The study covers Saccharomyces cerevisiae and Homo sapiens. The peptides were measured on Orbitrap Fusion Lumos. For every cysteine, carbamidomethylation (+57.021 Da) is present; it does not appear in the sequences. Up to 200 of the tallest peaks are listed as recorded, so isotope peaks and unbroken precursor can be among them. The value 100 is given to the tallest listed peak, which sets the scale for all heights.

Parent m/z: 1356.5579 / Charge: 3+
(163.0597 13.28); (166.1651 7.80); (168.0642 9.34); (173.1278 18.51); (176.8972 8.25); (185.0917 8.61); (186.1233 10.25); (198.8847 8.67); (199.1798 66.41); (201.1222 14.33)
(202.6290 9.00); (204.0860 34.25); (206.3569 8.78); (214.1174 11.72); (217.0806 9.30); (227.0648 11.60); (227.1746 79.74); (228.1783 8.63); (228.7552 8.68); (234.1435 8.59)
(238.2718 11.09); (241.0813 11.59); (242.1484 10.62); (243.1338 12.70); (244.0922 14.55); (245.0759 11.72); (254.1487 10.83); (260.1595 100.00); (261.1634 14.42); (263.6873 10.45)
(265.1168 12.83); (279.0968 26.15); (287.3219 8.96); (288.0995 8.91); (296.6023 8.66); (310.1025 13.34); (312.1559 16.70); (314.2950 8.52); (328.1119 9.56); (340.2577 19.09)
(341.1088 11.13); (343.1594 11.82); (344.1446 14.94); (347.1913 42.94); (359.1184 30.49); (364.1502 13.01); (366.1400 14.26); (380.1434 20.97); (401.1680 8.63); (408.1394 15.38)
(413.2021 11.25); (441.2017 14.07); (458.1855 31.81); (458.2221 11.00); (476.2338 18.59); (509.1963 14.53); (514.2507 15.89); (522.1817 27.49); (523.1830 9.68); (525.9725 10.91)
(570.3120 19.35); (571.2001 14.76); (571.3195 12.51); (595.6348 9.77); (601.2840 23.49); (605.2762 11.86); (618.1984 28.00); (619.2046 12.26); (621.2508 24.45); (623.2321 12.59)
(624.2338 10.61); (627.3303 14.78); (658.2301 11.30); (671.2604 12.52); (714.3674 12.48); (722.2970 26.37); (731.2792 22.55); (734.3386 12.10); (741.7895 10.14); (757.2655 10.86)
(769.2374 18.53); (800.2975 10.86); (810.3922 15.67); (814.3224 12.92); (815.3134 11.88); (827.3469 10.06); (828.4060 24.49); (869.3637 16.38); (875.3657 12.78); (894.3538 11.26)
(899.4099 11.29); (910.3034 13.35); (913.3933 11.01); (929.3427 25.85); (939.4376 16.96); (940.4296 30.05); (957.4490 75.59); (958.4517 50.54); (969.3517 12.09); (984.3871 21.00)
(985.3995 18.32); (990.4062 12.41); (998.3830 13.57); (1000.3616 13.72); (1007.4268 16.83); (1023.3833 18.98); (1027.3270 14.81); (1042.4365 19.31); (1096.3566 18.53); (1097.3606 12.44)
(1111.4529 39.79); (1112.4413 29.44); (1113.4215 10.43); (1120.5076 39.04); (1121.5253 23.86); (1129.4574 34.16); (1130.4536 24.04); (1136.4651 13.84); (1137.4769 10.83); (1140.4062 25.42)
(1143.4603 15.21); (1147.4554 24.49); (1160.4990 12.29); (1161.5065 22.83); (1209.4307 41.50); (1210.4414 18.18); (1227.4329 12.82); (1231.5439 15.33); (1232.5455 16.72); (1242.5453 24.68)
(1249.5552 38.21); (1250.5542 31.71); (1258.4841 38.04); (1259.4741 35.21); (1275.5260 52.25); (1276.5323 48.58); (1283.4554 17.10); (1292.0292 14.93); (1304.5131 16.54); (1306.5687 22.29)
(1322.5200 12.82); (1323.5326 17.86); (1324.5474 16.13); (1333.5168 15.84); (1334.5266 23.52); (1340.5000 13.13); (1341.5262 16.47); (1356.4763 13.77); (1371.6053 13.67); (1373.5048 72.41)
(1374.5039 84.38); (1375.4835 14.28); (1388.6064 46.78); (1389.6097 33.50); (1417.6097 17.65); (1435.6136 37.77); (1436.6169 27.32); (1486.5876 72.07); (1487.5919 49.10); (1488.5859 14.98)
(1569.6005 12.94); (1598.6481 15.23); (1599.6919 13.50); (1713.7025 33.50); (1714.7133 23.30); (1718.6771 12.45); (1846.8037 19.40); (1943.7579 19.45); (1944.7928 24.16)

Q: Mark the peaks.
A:
260.1595 y2
1374.5039 y11 iso1
227.1746 b2
957.4490 b9
1373.5048 y11
1486.5876 y12
199.1798 a2
1275.5260 y11-98
958.4517 b9 iso1
1487.5919 y12 iso1
1276.5323 y11-98 iso1
1388.6064 y12-98
347.1913 y3
1120.5076 b10
1249.5552 b11
1258.4841 y10
1435.6136 b13
1259.4741 y10 iso1
1389.6097 y12-98 iso1
1713.7025 b15
458.1855 internal-DENV
1250.5542 b11 iso1
359.1184 internal-DEN
940.4296 b9-17
522.1817 internal-YDEN
1436.6169 b13 iso1
279.0968 internal-YD
828.4060 b8
1944.7928 b17-17
1121.5253 b10 iso1
1714.7133 b15 iso1
1306.5687 b12
380.1434 internal-TYD
1943.7579 y16
570.3120 b5
340.2577 b3
476.2338 y4
173.1278 internal-SL-28
1417.6097 b13-18
939.4376 b9-18
1232.5455 b11-18 iso1
810.3922 b8-18
408.1394 internal-EYD
1231.5439 b11-18
1143.4603 y9
1488.5859 y12 iso2
344.1446 internal-IDD
627.3303 b6
244.0922 internal-NE
261.1634 y2 iso1
201.1222 internal-SL
364.1502 internal-DFT
265.1168 internal-TY
243.1338 y2-17
571.3195 b5 iso1
714.3674 b7
1160.4990 y10-98
605.2762 y5
343.1594 internal-ENV
214.1174 internal-NV
245.0759 internal-DE
227.0648 internal-DE-18
341.1088 internal-DEN-18
458.2221 y4-18
242.1484 y2-18
186.1233 internal-NV-28
523.1830 internal-YDEN iso1
217.0806 internal-ES
228.1783 b2 iso1
401.1680 internal-IDDG

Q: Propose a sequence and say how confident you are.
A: LIIDDGSNEYEGEYDFTYDENVIDDKS(ph)DQEESLQ
Estimated confidence: 95%

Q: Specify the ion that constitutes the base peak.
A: At m/z 260.1595: y2, corresponding to the last 2 residues (LQ), charge 1+.